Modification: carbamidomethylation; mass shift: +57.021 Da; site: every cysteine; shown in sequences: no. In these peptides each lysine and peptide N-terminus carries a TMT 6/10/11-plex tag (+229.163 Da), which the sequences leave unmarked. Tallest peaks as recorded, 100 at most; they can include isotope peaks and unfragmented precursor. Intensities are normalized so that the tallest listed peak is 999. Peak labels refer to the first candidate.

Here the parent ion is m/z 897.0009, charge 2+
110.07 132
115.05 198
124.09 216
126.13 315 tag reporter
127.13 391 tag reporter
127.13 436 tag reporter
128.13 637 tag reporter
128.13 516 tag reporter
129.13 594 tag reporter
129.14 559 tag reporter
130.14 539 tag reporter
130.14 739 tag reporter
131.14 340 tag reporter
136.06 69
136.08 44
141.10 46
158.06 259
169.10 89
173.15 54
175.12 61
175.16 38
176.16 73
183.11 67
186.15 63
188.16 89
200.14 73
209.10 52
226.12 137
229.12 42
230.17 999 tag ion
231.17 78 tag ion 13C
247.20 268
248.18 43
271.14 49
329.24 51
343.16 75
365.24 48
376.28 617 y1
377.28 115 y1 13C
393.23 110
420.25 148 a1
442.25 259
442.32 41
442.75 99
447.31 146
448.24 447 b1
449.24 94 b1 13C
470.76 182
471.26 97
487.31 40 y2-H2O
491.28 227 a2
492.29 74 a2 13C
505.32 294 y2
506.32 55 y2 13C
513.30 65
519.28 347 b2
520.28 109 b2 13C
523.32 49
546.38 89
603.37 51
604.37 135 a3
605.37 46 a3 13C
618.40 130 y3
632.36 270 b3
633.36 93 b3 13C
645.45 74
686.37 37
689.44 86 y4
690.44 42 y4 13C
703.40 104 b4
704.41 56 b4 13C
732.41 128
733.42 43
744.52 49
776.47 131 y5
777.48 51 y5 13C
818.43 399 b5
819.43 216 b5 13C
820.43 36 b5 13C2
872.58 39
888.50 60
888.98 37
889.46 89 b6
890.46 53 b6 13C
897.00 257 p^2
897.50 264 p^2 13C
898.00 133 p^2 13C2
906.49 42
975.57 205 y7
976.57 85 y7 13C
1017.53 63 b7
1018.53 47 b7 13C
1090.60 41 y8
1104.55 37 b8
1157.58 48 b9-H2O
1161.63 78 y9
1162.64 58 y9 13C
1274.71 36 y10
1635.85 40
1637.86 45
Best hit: W[Dioxidation]AIADAQSAIEK - probable
Monoisotopic mass: 1791.9773 Da | Precursor mass error: +5.6 ppm | Matched intensity: 74% | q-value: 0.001 | Measured neutral mass: 1791.987 Da | Order taken from the database: none

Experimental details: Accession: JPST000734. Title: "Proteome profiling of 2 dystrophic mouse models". The analysed material came from Mus musculus. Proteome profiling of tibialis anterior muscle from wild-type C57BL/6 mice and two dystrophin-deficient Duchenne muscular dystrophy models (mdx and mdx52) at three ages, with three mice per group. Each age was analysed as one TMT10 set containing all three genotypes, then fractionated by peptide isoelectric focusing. Recorded for this sample: strain: C57BL/6 background; material: tibialis anterior muscle; health: mixed: healthy and Duchenne muscular dystrophy models; time: 16 weeks of age; multiplexed genotypes: wild type, mdx, mdx52 (3 mice each); fraction: IEF fraction 43. Cleavage enzyme: trypsin. The fragmentation method was HCD, and the measurements were made on Q Exactive.